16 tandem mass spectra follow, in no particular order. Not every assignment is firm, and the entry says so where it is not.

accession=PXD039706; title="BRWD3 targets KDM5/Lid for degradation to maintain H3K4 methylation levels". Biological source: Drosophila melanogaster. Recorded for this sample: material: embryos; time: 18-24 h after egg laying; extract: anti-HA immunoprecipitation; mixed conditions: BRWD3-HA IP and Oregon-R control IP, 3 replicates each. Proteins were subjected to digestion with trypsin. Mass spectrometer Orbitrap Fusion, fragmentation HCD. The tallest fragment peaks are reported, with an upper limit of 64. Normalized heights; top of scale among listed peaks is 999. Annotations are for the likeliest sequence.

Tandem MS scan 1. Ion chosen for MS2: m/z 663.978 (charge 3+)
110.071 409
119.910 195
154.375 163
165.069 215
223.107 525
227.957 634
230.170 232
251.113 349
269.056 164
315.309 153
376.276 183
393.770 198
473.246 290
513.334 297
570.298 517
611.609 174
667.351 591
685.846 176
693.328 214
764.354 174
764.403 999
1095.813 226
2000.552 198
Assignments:
473.246,y5
570.298,y6 +P
667.351,y7 +P
764.403,y8 +P
251.113,b2 +[+42.0106]-AH
693.328,b7
110.071,Imm-H
Top candidate: [+42.0106]-AHTGGNLSGNM[+15.9949]QPPPPSGGR
Assignment confidence: strong, 90%
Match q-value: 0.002; Residues the ladder does not order: A1-H2, T3-L7, S8-Q12, P16-R20

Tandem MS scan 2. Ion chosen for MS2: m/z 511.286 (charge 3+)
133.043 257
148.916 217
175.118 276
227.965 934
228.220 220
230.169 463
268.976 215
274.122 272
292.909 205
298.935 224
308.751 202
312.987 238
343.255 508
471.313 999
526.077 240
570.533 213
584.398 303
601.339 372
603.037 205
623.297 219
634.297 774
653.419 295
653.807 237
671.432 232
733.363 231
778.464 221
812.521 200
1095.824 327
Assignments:
175.118,y1 +R
634.297,y5
733.363,y6 +V
343.255,b1 +[+229.1629]-I
471.313,b2 +Q
584.398,b3 +L
671.432,b4 +S
653.419,b4-H2O
133.043,Imm-C(cam)
230.169,whole tag
Top candidate: [+229.1629]-IQLSQVGEC[+57.0215]LR
Assignment confidence: very strong, 99%
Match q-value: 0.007; Protein: Myosin-2 essential light chain (Mlc-c, P54357); Residues the ladder does not order: G7-L10

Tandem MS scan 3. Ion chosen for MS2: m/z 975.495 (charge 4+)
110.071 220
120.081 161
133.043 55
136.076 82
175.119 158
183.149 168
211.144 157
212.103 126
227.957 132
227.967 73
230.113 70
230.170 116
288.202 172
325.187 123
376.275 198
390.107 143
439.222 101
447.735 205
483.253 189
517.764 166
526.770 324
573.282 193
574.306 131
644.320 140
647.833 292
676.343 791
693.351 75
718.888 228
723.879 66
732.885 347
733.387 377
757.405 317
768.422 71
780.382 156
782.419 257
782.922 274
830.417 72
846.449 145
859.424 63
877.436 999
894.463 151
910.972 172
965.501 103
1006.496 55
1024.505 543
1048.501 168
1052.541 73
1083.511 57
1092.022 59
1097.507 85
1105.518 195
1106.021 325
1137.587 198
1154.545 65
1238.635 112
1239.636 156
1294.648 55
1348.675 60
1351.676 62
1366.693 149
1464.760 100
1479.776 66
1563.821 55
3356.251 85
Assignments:
175.119,y1 +R
693.351,y7
780.382,y8 +S
877.436,y9 +P
439.222,y9++
1024.505,y10 +F
1137.587,y11 +L
1238.635,y12 +T
1366.693,y13 +Q
1479.776,y14 +L
573.282,b3 +[+229.1629]-NND
644.320,b4 +A
757.405,b5 +L
894.463,b6 +H
447.735,b6++
965.501,b7 +A
483.253,b7++
526.770,b8++ +S
1294.648,b10 +LE
647.833,b10++
1351.676,b11 +G
676.343,b11++
1464.760,b12 +L
732.885,b12++
1563.821,b13 +V
782.419,b13++
846.449,b14++ +Q
910.972,b15++ +E
1048.501,b17++ +C[+57.0215]D
1105.518,b18++ +N
859.424,y9-H2O
1006.496,y10-H2O
1348.675,y13-H2O
517.764,b8-H2O++
574.306,b9-H2O++
723.879,b12-H2O++
183.149,int. PL-CO
211.144,int. PL
212.103,int. NP
230.113,int. QT
325.187,int. NPL
390.107,int. C[+57.0215]DN
110.071,Imm-H
120.081,Imm-F
133.043,Imm-C(cam)
230.170,whole tag
733.387,b12++ M+1
782.922,b13++ M+1
1106.021,b18++ M+1
1239.636,y12 M+1
Top candidate: [+229.1629]-NNDALHASLEGLVQEC[+57.0215]DNPLLQTLFPSGSSTSVR
Assignment confidence: very strong, 99%
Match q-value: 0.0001; Protein: Myosin heavy chain 95F (jar, Q01989); Residues the ladder does not order: N1-D3, L9-E10, C16-D17, P19-L20, G28-V33

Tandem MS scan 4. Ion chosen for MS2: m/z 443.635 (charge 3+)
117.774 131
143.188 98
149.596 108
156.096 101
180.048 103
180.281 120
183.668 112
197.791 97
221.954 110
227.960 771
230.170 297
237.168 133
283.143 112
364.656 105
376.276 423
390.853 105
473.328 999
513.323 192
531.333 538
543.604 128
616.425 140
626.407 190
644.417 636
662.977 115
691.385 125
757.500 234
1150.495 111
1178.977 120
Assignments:
376.276,y1 +K[+229.1629]
473.328,y2 +P
237.168,y2++
531.333,b3 +[+229.1629]-SLT
644.417,b4 +L
757.500,b5 +L
513.323,b3-H2O
626.407,b4-H2O
616.425,a4
230.170,whole tag
Top candidate: [+229.1629]-SLTLLVPK[+229.1629]
Assignment confidence: weak, 50%
Alternative assignments: [+229.1629]-SITLLVPK[+229.1629] [weak, 50%]
Leucine and isoleucine cannot be told apart here.

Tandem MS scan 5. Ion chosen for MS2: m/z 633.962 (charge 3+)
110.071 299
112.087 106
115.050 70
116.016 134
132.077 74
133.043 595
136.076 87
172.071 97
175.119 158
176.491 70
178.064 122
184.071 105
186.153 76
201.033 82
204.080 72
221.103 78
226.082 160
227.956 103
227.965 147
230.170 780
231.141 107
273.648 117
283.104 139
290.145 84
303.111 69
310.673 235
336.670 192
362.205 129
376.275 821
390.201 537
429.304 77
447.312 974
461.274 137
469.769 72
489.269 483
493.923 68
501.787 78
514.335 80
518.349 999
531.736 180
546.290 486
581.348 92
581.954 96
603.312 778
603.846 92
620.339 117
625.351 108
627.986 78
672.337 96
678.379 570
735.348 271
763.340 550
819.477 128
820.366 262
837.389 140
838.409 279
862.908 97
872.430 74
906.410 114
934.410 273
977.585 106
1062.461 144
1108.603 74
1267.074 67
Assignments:
376.275,y1 +K[+229.1629]
447.312,y2 +A
518.349,y3 +A
678.379,y4 +C[+57.0215]
838.409,y5 +C[+57.0215]
390.201,b1 +[+229.1629]-C[+57.0215]
489.269,b2 +V
546.290,b3 +G
603.312,b4 +G
763.340,b5 +C[+57.0215]
820.366,b6 +G
934.410,b7 +N
1062.461,b8 +Q
429.304,y2-H2O
362.205,a1
461.274,a2
735.348,a5
906.410,a7
115.050,int. GG
172.071,int. GN
303.111,int. C[+57.0215]AA
133.043,Imm-C(cam)
230.170,whole tag
Top candidate: [+229.1629]-C[+57.0215]VGGC[+57.0215]GNQC[+57.0215]C[+57.0215]AAK[+229.1629]
Assignment confidence: very strong, 99%
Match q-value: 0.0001; Residues the ladder does not order: none

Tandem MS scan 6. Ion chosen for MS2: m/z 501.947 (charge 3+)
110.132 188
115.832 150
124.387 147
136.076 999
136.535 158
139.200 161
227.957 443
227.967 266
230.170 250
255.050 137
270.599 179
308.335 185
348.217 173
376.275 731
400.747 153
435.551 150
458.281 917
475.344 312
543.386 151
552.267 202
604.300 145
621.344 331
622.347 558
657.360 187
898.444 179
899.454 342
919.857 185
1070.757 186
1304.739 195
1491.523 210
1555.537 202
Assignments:
376.275,y1 +K[+229.1629]
475.344,y2 +V
458.281,b2 +[+229.1629]-ID
621.344,b3 +Y
898.444,b6 +YGG
136.076,Imm-Y
230.170,whole tag
Top candidate: [+229.1629]-IDYYGGMVK[+229.1629]
Assignment confidence: very strong, 99%
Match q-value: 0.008; Protein: 26-29kD-proteinase (CtsK1, Q9V3U6); Residues the ladder does not order: I1-D2, Y4-G6

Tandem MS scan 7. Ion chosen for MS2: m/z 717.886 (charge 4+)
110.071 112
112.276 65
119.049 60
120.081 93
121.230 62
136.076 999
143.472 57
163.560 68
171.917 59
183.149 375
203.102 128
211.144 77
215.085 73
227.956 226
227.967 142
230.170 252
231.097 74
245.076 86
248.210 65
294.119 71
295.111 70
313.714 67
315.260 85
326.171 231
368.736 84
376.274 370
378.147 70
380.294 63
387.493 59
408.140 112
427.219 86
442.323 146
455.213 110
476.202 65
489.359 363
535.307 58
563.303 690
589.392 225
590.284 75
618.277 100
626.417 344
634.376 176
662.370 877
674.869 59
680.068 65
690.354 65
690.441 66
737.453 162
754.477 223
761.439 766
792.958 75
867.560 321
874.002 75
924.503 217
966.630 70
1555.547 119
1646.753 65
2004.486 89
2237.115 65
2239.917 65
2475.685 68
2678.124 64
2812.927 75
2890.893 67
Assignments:
376.274,y1 +K[+229.1629]
489.359,y2 +L
626.417,y3 +H
313.714,y3++
754.477,y4 +Q
867.560,y5 +I
966.630,y6 +V
563.303,b3 +[+229.1629]-GFE
662.370,b4 +V
761.439,b5 +V
924.503,b6 +Y
737.453,y4-NH3
535.307,a3
634.376,a4
183.149,int. PI-CO
203.102,int. TE-CO
211.144,int. PI
231.097,int. TE
245.076,int. DE
295.111,int. YM
326.171,int. PID
408.140,int. DEY
455.213,int. EPID
618.277,int. PIDEY
110.071,Imm-H
120.081,Imm-F
136.076,Imm-Y
230.170,whole tag
Top candidate: [+229.1629]-GFEVVYMTEPIDEYVIQHLK[+229.1629]
Assignment confidence: very strong, 99%
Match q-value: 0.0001; Protein: Heat shock protein 83 (Hsp83, P02828); Residues the ladder does not order: G1-E3, M7-Y14

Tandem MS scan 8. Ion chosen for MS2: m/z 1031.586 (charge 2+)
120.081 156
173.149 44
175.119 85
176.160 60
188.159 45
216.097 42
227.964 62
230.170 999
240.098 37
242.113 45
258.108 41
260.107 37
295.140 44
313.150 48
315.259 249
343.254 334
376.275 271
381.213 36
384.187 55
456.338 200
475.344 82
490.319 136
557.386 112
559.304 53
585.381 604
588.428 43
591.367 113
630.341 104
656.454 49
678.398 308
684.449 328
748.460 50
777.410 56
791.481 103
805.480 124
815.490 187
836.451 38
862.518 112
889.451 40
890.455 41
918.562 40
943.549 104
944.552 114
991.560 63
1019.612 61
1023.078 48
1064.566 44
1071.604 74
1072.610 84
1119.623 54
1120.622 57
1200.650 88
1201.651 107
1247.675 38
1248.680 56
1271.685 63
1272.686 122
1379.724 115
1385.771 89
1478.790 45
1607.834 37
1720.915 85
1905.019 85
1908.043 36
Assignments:
376.275,y1 +K[+229.1629]
490.319,y2 +N
591.367,y3 +T
678.398,y4 +S
791.481,y5 +I
862.518,y6 +A
991.560,y7 +E
1119.623,y8 +Q
1247.675,y9 +Q
343.254,b1 +[+229.1629]-I
456.338,b2 +L
585.381,b3 +E
684.449,b4 +V
815.490,b5 +M
943.549,b6 +Q
1071.604,b7 +Q
1200.650,b8 +E
1271.685,b9 +A
315.259,a1
557.386,a3
656.454,a4
1023.078,parent-NH3++
216.097,int. TN
240.098,int. QE-H2O
258.108,int. QE
260.107,int. MQ
230.170,whole tag
944.552,b6 M+1
1072.610,b7 M+1
1120.622,y8 M+1
1201.651,b8 M+1
1248.680,y9 M+1
Top candidate: [+229.1629]-ILEVMQQEAISTNK[+229.1629]
Assignment confidence: very strong, 99%
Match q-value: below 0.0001; Protein: IGF-II mRNA-binding protein, isoform L (Imp, M9NF14); Residues the ladder does not order: none

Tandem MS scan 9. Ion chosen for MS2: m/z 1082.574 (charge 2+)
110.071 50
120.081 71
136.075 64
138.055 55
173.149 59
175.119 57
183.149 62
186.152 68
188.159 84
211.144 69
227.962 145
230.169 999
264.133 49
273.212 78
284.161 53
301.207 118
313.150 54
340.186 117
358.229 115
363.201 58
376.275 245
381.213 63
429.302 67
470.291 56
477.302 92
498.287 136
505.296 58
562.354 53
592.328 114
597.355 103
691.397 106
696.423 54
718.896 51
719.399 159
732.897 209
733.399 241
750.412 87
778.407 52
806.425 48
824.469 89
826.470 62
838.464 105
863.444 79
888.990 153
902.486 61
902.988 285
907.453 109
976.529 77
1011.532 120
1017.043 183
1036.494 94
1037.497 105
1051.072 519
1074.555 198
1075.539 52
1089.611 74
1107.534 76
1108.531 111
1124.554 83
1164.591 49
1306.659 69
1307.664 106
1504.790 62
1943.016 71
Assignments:
376.275,y1 +K[+229.1629]
562.354,y2 +W
691.397,y3 +E
806.425,y4 +D
863.444,y5 +G
976.529,y6 +L
1089.611,y7 +I
498.287,b3-CH4SO
597.355,b4-CH4SO
696.423,b5-CH4SO
1011.532,b8-CH4SO
230.169,whole tag
Top candidate: [+229.1629]-M[+15.9949]GQVVEADILGDEWK[+229.1629]
Assignment confidence: strong, 90%
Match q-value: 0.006; Residues the ladder does not order: M1-D8
Probable second peptide in the scan: [+229.1629]-AGFSWEEAK[+229.1629]PLEIDN, 2+, precursor 1082.57. Ions: b2 358.229, b3 505.296, b4 592.328, b5 778.407, b6 907.453, b7 1036.494, b8 1107.534

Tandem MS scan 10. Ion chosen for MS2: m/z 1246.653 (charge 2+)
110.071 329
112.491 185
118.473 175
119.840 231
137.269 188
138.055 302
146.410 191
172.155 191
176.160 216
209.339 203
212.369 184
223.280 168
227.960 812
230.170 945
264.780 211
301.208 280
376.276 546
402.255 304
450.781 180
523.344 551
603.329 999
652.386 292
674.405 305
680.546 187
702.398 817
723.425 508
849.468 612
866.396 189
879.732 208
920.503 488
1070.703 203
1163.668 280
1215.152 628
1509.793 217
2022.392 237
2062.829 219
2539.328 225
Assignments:
376.276,y1 +K[+229.1629]
523.344,y2 +F
652.386,y3 +E
723.425,y4 +A
1163.668,y8
301.208,b1 +[+229.1629]-A
402.255,b2 +T
603.329,b4 +SN
702.398,b5 +V
849.468,b6 +F
920.503,b7 +A
674.405,a5
230.170,whole tag
Top candidate: [+229.1629]-ATSNVFAM[+15.9949]FDQAQIAEFK[+229.1629]
Assignment confidence: very strong, 99%
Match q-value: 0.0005; Protein: Myosin regulatory light chain sqh (sqh, P40423); Residues the ladder does not order: S3-N4, M8-D10, Q11-I14

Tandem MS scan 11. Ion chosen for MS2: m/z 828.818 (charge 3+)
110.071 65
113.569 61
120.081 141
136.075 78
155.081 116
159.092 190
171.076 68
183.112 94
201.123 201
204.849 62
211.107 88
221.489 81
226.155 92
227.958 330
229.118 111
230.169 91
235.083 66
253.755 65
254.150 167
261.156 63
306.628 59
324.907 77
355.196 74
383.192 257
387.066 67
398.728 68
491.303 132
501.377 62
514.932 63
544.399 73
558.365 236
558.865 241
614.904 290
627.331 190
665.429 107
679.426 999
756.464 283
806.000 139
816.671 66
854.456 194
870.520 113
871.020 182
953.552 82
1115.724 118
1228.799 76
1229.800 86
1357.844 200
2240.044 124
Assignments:
1115.724,b6
558.365,b6++
1228.799,b7 +I
614.904,b7++
1357.844,b8 +E
679.426,b8++
756.464,b10++ +PG
806.000,b11++ +V
870.520,b12++ +E
254.150,int. PGV
383.192,int. EPGV
230.169,whole tag
558.865,b6++ M+1
871.020,b12++ M+1
1229.800,b7 M+1
Top candidate: [+229.1629]-K[+229.1629]ITSINIEPGVEVEVTIAN
Assignment confidence: strong, 90%
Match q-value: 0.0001; Protein: Small ribosomal subunit protein uS10 (RpS20, P55828); Residues the ladder does not order: K1-N6, P9-G10, V13-N19

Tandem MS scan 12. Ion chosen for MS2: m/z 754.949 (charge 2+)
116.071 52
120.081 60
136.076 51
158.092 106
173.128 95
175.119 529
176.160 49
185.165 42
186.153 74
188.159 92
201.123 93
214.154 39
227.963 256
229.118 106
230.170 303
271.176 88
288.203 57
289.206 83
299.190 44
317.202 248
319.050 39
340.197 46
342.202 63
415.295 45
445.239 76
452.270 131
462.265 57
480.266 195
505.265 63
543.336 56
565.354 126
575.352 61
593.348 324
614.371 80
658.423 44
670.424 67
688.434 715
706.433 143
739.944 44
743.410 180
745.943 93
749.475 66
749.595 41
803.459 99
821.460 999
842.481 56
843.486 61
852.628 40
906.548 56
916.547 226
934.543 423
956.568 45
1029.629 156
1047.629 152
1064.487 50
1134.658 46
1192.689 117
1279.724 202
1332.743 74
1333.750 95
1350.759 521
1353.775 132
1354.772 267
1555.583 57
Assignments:
175.119,y1 +R
288.203,y2 +I
462.265,y4 +SS
575.352,y5 +L
688.434,y6 +L
803.459,y7 +D
916.547,y8 +L
1029.629,y9 +L
1192.689,y10 +Y
317.202,b1 +[+229.1629]-S
480.266,b2 +Y
593.348,b3 +L
706.433,b4 +L
821.460,b5 +D
934.543,b6 +L
1047.629,b7 +L
1134.658,b8 +S
158.092,y1-NH3
271.176,y2-NH3
445.239,y4-NH3
670.424,y6-H2O
289.206,a1
452.270,a2
565.354,a3
906.548,a6
745.943,parent-H2O++
173.128,int. LS-CO
201.123,int. LS
229.118,int. LD
342.202,int. LLD
505.265,int. YLLD
136.076,Imm-Y
230.170,whole tag
Top candidate: [+229.1629]-SYLLDLLSSIR
Assignment confidence: very strong, 99%
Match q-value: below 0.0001; Residues the ladder does not order: none

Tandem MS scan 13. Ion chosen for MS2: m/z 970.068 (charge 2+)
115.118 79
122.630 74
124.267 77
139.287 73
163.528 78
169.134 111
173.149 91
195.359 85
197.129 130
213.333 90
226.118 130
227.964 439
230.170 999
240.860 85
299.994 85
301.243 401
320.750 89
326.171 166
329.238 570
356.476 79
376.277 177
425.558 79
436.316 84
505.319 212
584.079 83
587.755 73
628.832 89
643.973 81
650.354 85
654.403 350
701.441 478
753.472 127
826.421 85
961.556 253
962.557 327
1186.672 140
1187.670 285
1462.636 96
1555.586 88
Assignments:
376.277,y1 +K[+229.1629]
505.319,y2 +E
701.441,y4 +PV
961.556,y6 +PY
1186.672,y8 +PQ
329.238,b1 +[+229.1629]-V
654.403,b4 +PVE
753.472,b5 +V
301.243,a1
326.171,int. PVE
650.354,int. PVEVPQ
230.170,whole tag
Top candidate: [+229.1629]-VPVEVPQPYPVEK[+229.1629]
Assignment confidence: very strong, 99%
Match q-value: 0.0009; Protein: RH04334p (Vajk2, Q8SZM2); Residues the ladder does not order: P2-E4, P6-Q7, P8-Y9, P10-V11

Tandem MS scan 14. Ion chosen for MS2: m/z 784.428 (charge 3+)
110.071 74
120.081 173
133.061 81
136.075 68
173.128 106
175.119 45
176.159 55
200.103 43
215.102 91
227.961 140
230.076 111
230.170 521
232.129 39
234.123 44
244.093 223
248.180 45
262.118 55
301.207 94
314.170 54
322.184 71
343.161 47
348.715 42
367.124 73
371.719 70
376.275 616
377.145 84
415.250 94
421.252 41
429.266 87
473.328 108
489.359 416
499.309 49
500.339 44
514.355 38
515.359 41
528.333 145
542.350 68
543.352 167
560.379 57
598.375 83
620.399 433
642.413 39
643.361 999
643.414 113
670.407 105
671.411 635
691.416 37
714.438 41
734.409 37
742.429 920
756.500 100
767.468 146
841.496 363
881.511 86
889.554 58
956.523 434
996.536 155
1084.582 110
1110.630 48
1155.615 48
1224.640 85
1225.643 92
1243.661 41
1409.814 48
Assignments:
376.275,y1 +K[+229.1629]
489.359,y2 +I
620.399,y3 +M
767.468,y4 +F
881.511,y5 +N
996.536,y6 +D
301.207,b1 +[+229.1629]-A
415.250,b2 +N
528.333,b3 +L
643.361,b4 +D
742.429,b5 +V
841.496,b6 +V
956.523,b7 +D
1084.582,b8 +Q
1155.615,b9 +A
1224.640,b10-H2O
500.339,a3
714.438,a5
200.103,int. QA
215.102,int. DV
230.076,int. DN
234.123,int. NF-CO
244.093,int. DQ
262.118,int. NF
314.170,int. DVV
343.161,int. NLD
377.145,int. DNF
120.081,Imm-F
230.170,whole tag
1225.643,b10-H2O M+1
Top candidate: [+229.1629]-ANLDVVDQASIDNFMIK[+229.1629]
Assignment confidence: very strong, 99%
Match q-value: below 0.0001; Protein: Enolase (Eno, P15007); Residues the ladder does not order: S10-I11

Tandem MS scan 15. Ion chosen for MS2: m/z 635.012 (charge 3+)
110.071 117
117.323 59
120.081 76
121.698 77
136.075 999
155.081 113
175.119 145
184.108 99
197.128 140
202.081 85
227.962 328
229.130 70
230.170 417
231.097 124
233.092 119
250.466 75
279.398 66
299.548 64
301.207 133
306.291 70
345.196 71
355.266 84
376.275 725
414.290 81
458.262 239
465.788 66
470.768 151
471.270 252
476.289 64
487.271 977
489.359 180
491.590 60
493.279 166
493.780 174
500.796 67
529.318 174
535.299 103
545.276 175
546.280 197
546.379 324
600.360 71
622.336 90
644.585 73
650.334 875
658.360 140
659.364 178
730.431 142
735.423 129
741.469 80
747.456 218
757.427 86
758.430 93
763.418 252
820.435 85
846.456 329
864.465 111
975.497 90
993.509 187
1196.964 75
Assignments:
376.275,y1 +K[+229.1629]
489.359,y2 +I
546.379,y3 +G
747.456,y5 +NS
301.207,b1 +[+229.1629]-A
487.271,b3 +AD
650.334,b4 +Y
763.418,b5 +L
864.465,b6 +T
993.509,b7 +E
730.431,y5-NH3
846.456,b6-H2O
975.497,b7-H2O
622.336,a4
735.423,a5
202.081,int. NS
231.097,int. TE
136.075,Imm-Y
230.170,whole tag
Top candidate: [+229.1629]-AADYLTEYNSGIK[+229.1629]
Assignment confidence: very strong, 99%
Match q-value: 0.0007; Protein: Succinate--CoA ligase [ADP/GDP-forming] subunit alpha, mitochondrial (Scsalpha1, Q94522); Residues the ladder does not order: A2-D3, N9-S10

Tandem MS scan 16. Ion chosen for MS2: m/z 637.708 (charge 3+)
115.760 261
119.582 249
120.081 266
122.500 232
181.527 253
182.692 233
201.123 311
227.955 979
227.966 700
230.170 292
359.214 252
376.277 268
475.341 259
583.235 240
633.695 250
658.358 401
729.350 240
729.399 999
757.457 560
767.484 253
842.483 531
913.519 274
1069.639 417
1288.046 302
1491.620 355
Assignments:
757.457,y6
1069.639,y9 +AQL
359.214,b1 +[+229.1629]-E
658.358,b4 +VEA
729.399,b5 +A
842.483,b6 +L
913.519,b7 +A
230.170,whole tag
Top candidate: [+229.1629]-EVEAALAQLVQLELR
Assignment confidence: strong, 90%
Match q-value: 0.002; Protein: AaRS-interacting multifunctional protein 1 (AIMP1, A1Z7K8); Residues the ladder does not order: V2-A4, Q8-L9, V10-R15